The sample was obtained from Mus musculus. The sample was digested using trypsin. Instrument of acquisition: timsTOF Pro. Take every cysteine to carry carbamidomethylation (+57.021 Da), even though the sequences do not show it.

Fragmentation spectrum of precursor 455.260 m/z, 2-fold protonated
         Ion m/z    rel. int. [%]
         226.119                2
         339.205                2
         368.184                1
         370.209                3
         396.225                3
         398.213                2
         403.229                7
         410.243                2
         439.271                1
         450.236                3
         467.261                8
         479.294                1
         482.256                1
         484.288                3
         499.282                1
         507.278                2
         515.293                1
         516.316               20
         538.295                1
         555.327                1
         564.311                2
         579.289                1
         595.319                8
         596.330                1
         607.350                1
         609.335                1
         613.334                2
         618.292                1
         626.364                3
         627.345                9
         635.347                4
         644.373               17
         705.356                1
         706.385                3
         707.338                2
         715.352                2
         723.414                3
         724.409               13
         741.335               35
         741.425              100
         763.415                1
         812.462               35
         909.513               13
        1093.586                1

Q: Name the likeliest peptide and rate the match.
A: PAPQLGAQK
Estimated confidence: 99%

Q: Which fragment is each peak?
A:
int(PQ): 226.12
int(PQL): 339.21
int(QLGA): 370.21
int(PQLG): 396.23
y4: 403.23
int(APQL): 410.24
int(PQLGA): 467.26
y5-NH3: 499.28
y5: 516.32
b6: 564.31
int(PQLGAQ): 595.32
y6-NH3: 627.35
b7: 635.35
y6: 644.37
y7-NH3: 724.41
y7: 741.43
b8: 763.42
y8: 812.46
precursor: 909.51

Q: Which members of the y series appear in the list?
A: y4, y5, y6, y7 and y8.